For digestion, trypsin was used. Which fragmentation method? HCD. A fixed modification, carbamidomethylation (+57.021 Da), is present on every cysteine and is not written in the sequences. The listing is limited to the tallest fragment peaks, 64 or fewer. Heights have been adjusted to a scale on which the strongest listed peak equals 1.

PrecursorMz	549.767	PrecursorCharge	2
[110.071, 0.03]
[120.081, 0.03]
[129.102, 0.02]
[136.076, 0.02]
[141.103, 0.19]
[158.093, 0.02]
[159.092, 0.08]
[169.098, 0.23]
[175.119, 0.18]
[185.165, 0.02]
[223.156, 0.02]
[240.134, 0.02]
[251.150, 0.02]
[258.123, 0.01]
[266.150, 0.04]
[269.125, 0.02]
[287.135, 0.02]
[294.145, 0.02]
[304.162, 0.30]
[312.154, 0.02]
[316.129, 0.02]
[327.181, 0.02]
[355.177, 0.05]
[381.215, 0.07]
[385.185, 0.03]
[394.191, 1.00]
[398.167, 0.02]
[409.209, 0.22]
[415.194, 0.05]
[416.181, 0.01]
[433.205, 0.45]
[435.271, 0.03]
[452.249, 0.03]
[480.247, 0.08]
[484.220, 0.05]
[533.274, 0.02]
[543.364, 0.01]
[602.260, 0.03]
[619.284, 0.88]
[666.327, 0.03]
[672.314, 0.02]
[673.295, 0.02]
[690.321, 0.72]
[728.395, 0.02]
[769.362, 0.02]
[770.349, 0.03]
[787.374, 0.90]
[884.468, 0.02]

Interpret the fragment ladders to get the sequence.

The precursor has m/z 549.767 and charge 2+, which gives a neutral mass of 1097.519 Da.

The y series goes from the C-terminus, and its starting value is water plus a proton (19.018):
y1 175.119: +156.101 = R
y2 304.162: +129.043 = E
y3 433.205: +129.043 = E
y4 619.284: +186.079 = W
y5 690.321: +71.037 = A
y6 787.374: +97.053 = P
MH+ minus the last y ion: 311.15 = a stretch that the mass alone does not identify

The b ladder begins at 1.007 (a proton) and is read from the N-terminus:
b 312.154: +311.147 = a stretch that the mass alone does not identify
b 409.209: +97.055 = P
b 480.247: +71.038 = A
b 666.327: +186.080 = W
Step from the last b ion to MH+ less water: 414.19 = a stretch that the mass alone does not identify

From these steps alone: <311.147>PAWEER.

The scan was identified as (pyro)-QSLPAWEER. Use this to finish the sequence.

311.147 = (pyro)-QSL (calculated 311.148)
Calculated mass 1097.514 Da; observed 1097.519 Da.

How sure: almost certain
Annotation:
- int. PA-CO, 141.103
- y1-NH3, 158.093
- immonium W, 159.092
- int. PA, 169.098
- y1, 175.119
- int. AW, 258.123
- y2-NH3, 287.135
- b3-H2O, 294.145
- y2, 304.162
- b3, 312.154
- int. WE, 316.129
- int. PAW, 355.177
- a4, 381.215
- y6-H2O++, 385.185
- y6++, 394.191
- b4, 409.209
- y3-H2O, 415.194
- y3-NH3, 416.181
- y3, 433.205
- a5, 452.249
- b5, 480.247
- int. PAWE, 484.220
- y4-NH3, 602.260
- y4, 619.284
- b6, 666.327
- y5-H2O, 672.314
- y5-NH3, 673.295
- y5, 690.321
- y6-H2O, 769.362
- y6-NH3, 770.349
- y6, 787.374